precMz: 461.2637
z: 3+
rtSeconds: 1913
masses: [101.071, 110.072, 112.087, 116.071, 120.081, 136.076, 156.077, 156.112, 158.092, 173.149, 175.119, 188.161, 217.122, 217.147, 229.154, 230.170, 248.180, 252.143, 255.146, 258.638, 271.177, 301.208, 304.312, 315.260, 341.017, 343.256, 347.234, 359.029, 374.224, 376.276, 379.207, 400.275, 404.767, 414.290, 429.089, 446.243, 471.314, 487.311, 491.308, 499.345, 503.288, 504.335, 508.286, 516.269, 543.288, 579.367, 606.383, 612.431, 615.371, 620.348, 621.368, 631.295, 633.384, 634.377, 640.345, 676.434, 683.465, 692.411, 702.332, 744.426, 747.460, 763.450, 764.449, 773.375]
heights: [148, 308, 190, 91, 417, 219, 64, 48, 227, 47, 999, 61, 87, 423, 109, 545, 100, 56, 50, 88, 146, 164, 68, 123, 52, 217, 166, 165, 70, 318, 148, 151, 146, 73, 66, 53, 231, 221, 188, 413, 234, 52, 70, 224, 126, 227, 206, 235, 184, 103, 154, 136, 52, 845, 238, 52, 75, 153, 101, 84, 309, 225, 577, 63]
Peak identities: 376.276 [y1], 491.308 [y2], 620.348 [y3], 374.224 [b2], 487.311 [b3], 615.371 [b4], 744.426 [b5-18], 101.071 [Q immonium], 120.081 [F immonium], 230.170 [intact tag]
Proposed peptide: [TMT6plex]-GSLQFEDK[TMT6plex]
Conf.: 0.90
Mods: a TMT 6/10/11-plex tag on the N-terminus and a TMT 6/10/11-plex tag on K8
Theoretical neutral mass: 1380.7655 Da
Intensity explained: 19%
Backbone bonds with an ion: 6 of 7
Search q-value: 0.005
Protein match: Cullin-5 (Cul5, Q9JJ31)
Protein's organism: Rattus norvegicus
Observed mass: 1380.769 Da
Residues whose order the peaks leave open: G1-S2

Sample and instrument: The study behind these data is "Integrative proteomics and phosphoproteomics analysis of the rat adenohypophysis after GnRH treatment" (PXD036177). Organism of origin: Rattus norvegicus. The study asks how gonadotropin-releasing hormone (GnRH) stimulation changes protein abundance and protein phosphorylation in the rat adenohypophysis, in relation to FSH synthesis and secretion. Male rats received a GnRH analog (gonadorelin) or served as negative controls, three pooled replicates per group. Samples were TMT-labelled, combined, fractionated by high-pH HPLC and analysed for the proteome and an IMAC-enriched phosphoproteome. Experimental condition: material: adenohypophysis; multiplexed conditions: negative control and GnRH (gonadorelin) treated. The protein sample was treated with trypsin for digestion. The spectra come from Q Exactive HF, and fragmentation was by HCD.